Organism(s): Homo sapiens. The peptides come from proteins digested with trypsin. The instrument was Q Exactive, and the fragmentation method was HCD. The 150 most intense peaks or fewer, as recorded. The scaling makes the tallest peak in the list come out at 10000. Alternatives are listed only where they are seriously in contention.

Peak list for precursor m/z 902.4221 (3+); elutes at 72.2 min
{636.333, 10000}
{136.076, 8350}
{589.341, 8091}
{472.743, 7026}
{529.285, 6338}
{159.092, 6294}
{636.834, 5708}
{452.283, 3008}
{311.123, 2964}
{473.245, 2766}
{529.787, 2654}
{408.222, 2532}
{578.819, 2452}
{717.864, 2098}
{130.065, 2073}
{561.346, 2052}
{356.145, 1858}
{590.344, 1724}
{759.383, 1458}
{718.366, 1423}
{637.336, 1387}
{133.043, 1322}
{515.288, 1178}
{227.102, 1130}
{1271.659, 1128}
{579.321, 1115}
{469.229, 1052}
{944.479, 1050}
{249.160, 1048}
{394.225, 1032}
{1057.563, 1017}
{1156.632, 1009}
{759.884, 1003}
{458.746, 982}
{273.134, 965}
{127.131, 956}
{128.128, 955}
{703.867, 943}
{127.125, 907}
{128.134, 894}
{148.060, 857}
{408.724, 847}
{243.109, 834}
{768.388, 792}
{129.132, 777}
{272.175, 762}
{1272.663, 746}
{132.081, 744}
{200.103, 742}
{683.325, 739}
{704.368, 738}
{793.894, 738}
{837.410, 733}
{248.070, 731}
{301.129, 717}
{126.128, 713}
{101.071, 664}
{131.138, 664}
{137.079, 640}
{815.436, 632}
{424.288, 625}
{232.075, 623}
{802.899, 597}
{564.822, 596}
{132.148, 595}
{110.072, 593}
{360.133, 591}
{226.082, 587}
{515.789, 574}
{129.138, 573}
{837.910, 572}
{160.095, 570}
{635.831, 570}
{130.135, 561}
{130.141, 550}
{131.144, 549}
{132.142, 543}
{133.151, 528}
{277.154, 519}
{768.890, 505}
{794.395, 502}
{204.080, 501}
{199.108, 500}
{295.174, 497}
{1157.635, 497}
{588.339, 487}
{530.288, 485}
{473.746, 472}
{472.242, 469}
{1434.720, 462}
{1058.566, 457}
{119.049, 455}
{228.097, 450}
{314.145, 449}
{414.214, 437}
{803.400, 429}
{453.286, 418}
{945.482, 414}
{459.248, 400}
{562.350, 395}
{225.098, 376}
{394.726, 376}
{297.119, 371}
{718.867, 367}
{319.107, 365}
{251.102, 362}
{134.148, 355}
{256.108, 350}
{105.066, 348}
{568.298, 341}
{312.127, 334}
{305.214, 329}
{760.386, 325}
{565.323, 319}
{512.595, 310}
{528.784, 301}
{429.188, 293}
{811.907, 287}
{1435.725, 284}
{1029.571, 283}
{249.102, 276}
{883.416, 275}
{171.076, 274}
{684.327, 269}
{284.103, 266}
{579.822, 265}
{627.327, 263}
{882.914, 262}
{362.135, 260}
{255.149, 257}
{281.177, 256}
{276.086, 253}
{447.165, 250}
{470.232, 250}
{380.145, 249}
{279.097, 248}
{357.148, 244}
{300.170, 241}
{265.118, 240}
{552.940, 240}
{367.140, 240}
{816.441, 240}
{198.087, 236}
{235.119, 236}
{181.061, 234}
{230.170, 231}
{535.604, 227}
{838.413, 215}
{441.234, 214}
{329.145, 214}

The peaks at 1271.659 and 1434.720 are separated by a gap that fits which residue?
The gap comes to 163.061. The residue that fits is tyrosine (Y), residue mass 163.063.

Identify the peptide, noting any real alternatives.
- [TMTpro]-FHPEELVDYTSC[Carbamidomethyl]AQNWIYE, probability 0.99

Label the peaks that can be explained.
* 148.060 = y1
* 311.123 = y2
* 452.283 = b1
* 589.341 = b2
* 295.174 = b2^2+
* 815.436 = b4
* 408.222 = b4^2+
* 944.479 = b5
* 472.743 = b5^2+
* 1057.563 = b6
* 529.285 = b6^2+
* 1156.632 = b7
* 578.819 = b7^2+
* 1271.659 = b8
* 636.333 = b8^2+
* 1434.720 = b9
* 717.864 = b9^2+
* 768.388 = b10^2+
* 811.907 = b11^2+
* 627.327 = b8-H2O^2+
* 759.383 = b10-H2O^2+
* 802.899 = b11-H2O^2+
* 882.914 = b12-H2O^2+
* 424.288 = a1
* 561.346 = a2
* 1029.571 = a6
* 199.108 = int(PE-CO)
* 200.103 = int(AQ)
* 204.080 = int(C[Carbamidomethyl]A-CO)
* 227.102 = int(PE)
* 232.075 = int(C[Carbamidomethyl]A)
* 235.119 = int(HP)
* 243.109 = int(QN)
* 248.070 = int(SC[Carbamidomethyl])
* 249.160 = int(IY-CO)
* 251.102 = int(DY-CO)
* 265.118 = int(YT)
* 272.175 = int(WI-CO)
* 273.134 = int(NW-CO)
* 277.154 = int(IY)
* 279.097 = int(DY)
* 300.170 = int(WI)
* 301.129 = int(NW)
* 314.145 = int(AQN)
* 319.107 = int(SC[Carbamidomethyl]A)
* 356.145 = int(PEE)
* 360.133 = int(C[Carbamidomethyl]AQ)
* 362.135 = int(DYT-H2O)
* 380.145 = int(DYT)
* 414.214 = int(NWI)
* 429.188 = int(QNW)
* 447.165 = int(SC[Carbamidomethyl]AQ)
* 469.229 = int(PEEL)
* 568.298 = int(PEELV)
* 683.325 = int(PEELVD)
* 101.071 = immonium Q
* 110.072 = immonium H
* 133.043 = immonium C(cam)
* 136.076 = immonium Y
* 159.092 = immonium W
* 305.214 = tag ion
* 126.128 = reporter ion
* 127.125 = reporter ion
* 127.131 = reporter ion
* 128.128 = reporter ion
* 128.134 = reporter ion
* 129.132 = reporter ion
* 129.138 = reporter ion
* 130.135 = reporter ion
* 130.141 = reporter ion
* 131.138 = reporter ion
* 131.144 = reporter ion
* 132.142 = reporter ion
* 132.148 = reporter ion
* 133.151 = reporter ion
* 134.148 = reporter ion
* 137.079 = immonium Y M+1
* 160.095 = immonium W M+1
* 312.127 = y2 M+1
* 357.148 = int(PEE) M+1
* 408.724 = b4^2+ M+1
* 453.286 = b1 M+1
* 470.232 = int(PEEL) M+1
* 473.245 = b5^2+ M+1
* 473.746 = b5^2+ M+2
* 529.787 = b6^2+ M+1
* 530.288 = b6^2+ M+2
* 562.350 = a2 M+1
* 579.321 = b7^2+ M+1
* 579.822 = b7^2+ M+2
* 590.344 = b2 M+1
* 636.834 = b8^2+ M+1
* 637.336 = b8^2+ M+2
* 684.327 = int(PEELVD) M+1
* 718.366 = b9^2+ M+1
* 718.867 = b9^2+ M+2
* 759.884 = b10-H2O^2+ M+1
* 760.386 = b10-H2O^2+ M+2
* 768.890 = b10^2+ M+1
* 803.400 = b11-H2O^2+ M+1
* 816.441 = b4 M+1
* 883.416 = b12-H2O^2+ M+1
* 945.482 = b5 M+1
* 1058.566 = b6 M+1
* 1157.635 = b7 M+1
* 1272.663 = b8 M+1
* 1435.725 = b9 M+1